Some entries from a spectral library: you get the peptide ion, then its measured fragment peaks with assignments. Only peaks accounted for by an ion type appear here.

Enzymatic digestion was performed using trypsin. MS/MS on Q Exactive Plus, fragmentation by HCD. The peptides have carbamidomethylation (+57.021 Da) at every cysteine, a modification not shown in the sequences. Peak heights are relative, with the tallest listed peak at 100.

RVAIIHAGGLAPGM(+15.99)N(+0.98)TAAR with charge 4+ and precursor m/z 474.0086
BEGIN PEAKS
143.1177	17.8% internal VA-CO
145.0968	6.9% internal TA-CO
155.0812	13.1% internal PG
171.1124	30.3% internal VA
173.0918	25.9% internal TA
175.1187	20.0% y1
228.1324	7.1% internal GGL
242.1491	28.4% internal GLA
246.1548	8.1% y2
302.1173	5.4% internal PGM(+15.99)
317.1920	16.4% y3
345.7235	34.1% b6++
381.2439	13.3% b7++
385.6917	8.0% y8-CH4SO++
409.7538	17.9% b8++
417.6910	12.3% y8++
418.2396	37.3% y4
438.2638	100.0% b9++
440.2971	6.9% b4
494.8053	45.2% b10++
525.3844	7.4% a5
530.3237	45.4% b11++
533.2668	39.2% y5
553.3802	25.8% b5
607.3640	8.0% b13++
616.3043	5.6% y6-CH4SO
680.3058	5.5% y6
690.4454	7.7% b6
737.3179	13.0% y7
END PEAKS
Certainty: confident

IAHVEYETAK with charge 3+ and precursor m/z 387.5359
BEGIN PEAKS
84.0446	5.6% Imm-E-H2O
84.0810	15.9% Imm-K-NH3
86.0967	100.0% Imm-L/I
102.0550	10.2% Imm-E
110.0712	11.3% Imm-H
129.1019	22.1% y1-H2O
130.0859	12.7% y1-NH3
136.0754	16.7% Imm-Y
145.0966	2.4% internal TA-CO
147.1122	23.0% y1
157.1329	12.4% a2
173.0918	2.7% internal TA
181.1075	4.3% internal AH-CO
185.1280	7.6% b2
200.1386	1.6% y2-H2O
201.1224	3.2% y2-NH3
209.1026	19.2% internal AH
209.1378	1.5% internal HV-CO
218.1492	6.9% y2
229.1180	1.9% internal VE
237.1335	1.9% internal HV
308.1700	5.2% internal AHV
319.1960	5.6% y3
322.1867	5.9% b3
430.2287	2.4% y4-H2O
437.2126	2.3% internal AHVE
448.2398	2.8% y4
488.7379	5.5% y8++
524.2576	2.4% y9++
550.2993	3.2% b5
611.2994	2.3% y5
740.3421	4.9% y6
839.4102	9.0% y7
END PEAKS
Certainty: confident

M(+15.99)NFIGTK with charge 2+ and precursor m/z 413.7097
BEGIN PEAKS
74.0607	63.8% Imm-T
84.0813	66.9% Imm-K-NH3
86.0969	85.5% Imm-L/I
120.0809	100.0% Imm-F
129.1022	92.0% y1-H2O
130.0862	43.1% y1-NH3
147.1126	78.1% y1
198.0869	11.1% b2-CH4SO
230.1493	7.8% y2-H2O
248.1602	17.1% y2
262.0856	26.5% b2
287.1721	9.4% y3-H2O
305.1817	85.0% y3
381.7119	13.0% precursor-CH4SO++
409.1517	10.8% b3
418.2652	45.2% y4
565.3348	21.3% y5
END PEAKS
Certainty: confident

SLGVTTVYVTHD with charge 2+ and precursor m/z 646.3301
BEGIN PEAKS
110.0707	17.4% Imm-H
129.1013	54.0% internal GV-CO
136.0748	36.6% Imm-Y
143.1167	9.4% internal LG-CO
157.0959	5.9% internal GV
171.1116	5.5% internal LG
173.1271	100.0% a2
183.1113	5.5% b2-H2O
185.0907	4.8% internal TT-H2O
201.1218	51.5% b2
203.1006	3.5% internal TT
235.1417	4.1% internal VY-CO
239.1125	10.1% internal TH
240.1322	4.6% b3-H2O
253.0916	3.8% y2-H2O
258.1427	60.1% b3
263.1375	4.3% internal VY
271.1015	30.6% y2
329.2155	14.2% a4
357.2092	5.4% b4
372.1486	32.8% y3
440.2448	4.5% b5-H2O
465.2318	4.8% internal TTVY
471.2146	11.2% y4
634.2764	22.3% y5
733.3447	11.9% y6
834.3923	10.3% y7
917.4269	4.2% y8-H2O
935.4366	25.2% y8
1091.5309	15.3% y10
END PEAKS
Certainty: confident

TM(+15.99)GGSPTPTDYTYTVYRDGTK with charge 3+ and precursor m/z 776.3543
BEGIN PEAKS
171.1113	19.5% internal PT-CO
185.0907	26.3% b2-CH4SO
199.1066	24.3% internal PT
201.1220	14.5% internal TV
248.1598	13.3% y2
249.0889	58.2% b2
305.1805	29.0% y3
314.1330	30.7% internal PTD
432.1496	20.1% b5-H2O
470.2497	11.1% y8++
512.2337	12.5% internal PTPTD
576.3086	17.3% y5
739.3691	44.0% y6
741.3571	19.9% y12++
831.3901	19.0% y14-H2O++
838.4407	26.9% y7
840.3931	100.0% y14++
939.4735	83.2% y8
974.4491	10.6% y17-NH3++
982.9642	14.2% y17++
1031.4751	19.1% y19-NH3++
1039.9877	16.1% y19++
1040.4862	24.5% y19++ iso1
1102.5453	68.3% y9
1203.5872	45.4% y10
1366.6729	21.8% y11
1481.6759	12.5% y12
1679.7986	35.3% y14
END PEAKS
Certainty: confident

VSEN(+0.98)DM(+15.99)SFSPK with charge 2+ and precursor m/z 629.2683
BEGIN PEAKS
102.0550	58.1% Imm-E
120.0801	16.6% Imm-F
129.1019	81.1% y1-H2O
130.0860	23.0% y1-NH3
147.1123	46.2% y1
159.1120	79.3% a2
169.0964	29.6% b2-H2O
187.1073	64.6% b2
189.0863	31.2% internal SE-CO
217.0813	59.0% internal SE
235.0750	18.0% internal M(+15.99)S
244.1641	100.0% y2
331.1963	51.8% y3
332.1051	15.1% internal SEN(+0.98)
478.2639	14.8% y4
565.2950	46.3% y5
648.3324	16.7% y6-CH4SO
712.3257	28.5% y6
763.3552	24.4% y7-CH4SO
827.3593	23.5% y7
942.3841	69.5% y8
1071.4199	29.0% y9
END PEAKS
Certainty: confident